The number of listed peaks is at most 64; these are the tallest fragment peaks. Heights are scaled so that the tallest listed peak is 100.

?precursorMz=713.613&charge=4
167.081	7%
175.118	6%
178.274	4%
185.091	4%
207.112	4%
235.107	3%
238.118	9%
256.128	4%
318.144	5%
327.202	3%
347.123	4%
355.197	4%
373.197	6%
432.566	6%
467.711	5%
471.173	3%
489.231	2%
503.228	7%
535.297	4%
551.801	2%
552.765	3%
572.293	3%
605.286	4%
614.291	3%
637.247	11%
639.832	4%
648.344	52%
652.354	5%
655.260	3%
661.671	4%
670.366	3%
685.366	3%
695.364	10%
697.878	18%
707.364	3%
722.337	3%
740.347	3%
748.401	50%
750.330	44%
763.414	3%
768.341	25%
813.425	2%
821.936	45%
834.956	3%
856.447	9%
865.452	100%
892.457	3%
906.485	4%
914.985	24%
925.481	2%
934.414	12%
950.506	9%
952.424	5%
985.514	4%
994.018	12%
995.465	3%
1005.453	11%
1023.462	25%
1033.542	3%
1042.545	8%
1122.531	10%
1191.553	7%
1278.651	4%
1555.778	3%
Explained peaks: 175.118 [y1 +R]; 572.293 [y4 +PYH]; 535.297 [y8²⁺]; 648.344 [y10²⁺ +PE]; 432.566 [y10³⁺]; 697.878 [y11²⁺ +V]; 748.401 [y12²⁺ +T]; 821.936 [y13²⁺ +F]; 865.452 [y14²⁺ +S]; 914.985 [y15²⁺ +V]; 950.506 [y16²⁺ +A]; 994.018 [y17²⁺ +S]; 1042.545 [y18²⁺ +P]; 695.364 [y18³⁺]; 471.173 [b3 +RFS[Phospho]]; 655.260 [b5 +PS]; 768.341 [b6 +L]; 952.424 [b8 +PS]; 1023.462 [b9 +A]; 1122.531 [b10 +V]; 605.286 [b11²⁺ +S]; 1278.651 [y10-NH3]; 639.832 [y10-NH3²⁺]; 813.425 [y13-NH3²⁺]; 856.447 [y14-H2O²⁺]; 985.514 [y17-NH3²⁺]; 1033.542 [y18-H2O²⁺]; 373.197 [b3-H3PO4]; 637.247 [b5-H2O]; 670.366 [b6-H3PO4]; 750.330 [b6-H2O]; 934.414 [b8-H2O]; 467.711 [b8-H2O²⁺]; 925.481 [b9-H3PO4]; 1005.453 [b9-H2O]; 503.228 [b9-H2O²⁺]; 552.765 [b10-H2O²⁺]; 1191.553 [b11-H2O]; 740.347 [a6]; 995.465 [a9]; 167.081 [int(PS-H2O)]; 185.091 [int(PS)]; 207.112 [int(SF-CO)]; 235.107 [int(SF)]; 238.118 [int(PSA-H2O)]; 256.128 [int(PSA)]; 355.197 [int(PSAV)]
Suggested sequence: RFS[Phospho]PSLPSAVSFTVPEVERLPYHR
Est. probability: 0.99
PTMs: phosphorylation on S3 | Elemental formula: C127H196N35O38P | Theoretical neutral mass: 2850.4218 Da | Cleavages seen: 14 of 23 | Precursor neutral mass: 2850.423 Da | Order not fixed by the main ion series: R1-S3, P4-S5, P15-E16, V17-L20, P21-H23

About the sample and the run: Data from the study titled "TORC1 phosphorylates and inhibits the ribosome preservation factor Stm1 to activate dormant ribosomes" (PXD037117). The study's record names Saccharomyces cerevisiae and Homo sapiens. Recorded for this sample: extract: phosphopeptides (Fe(III)-IMAC enrichment). Run on Orbitrap Fusion Lumos.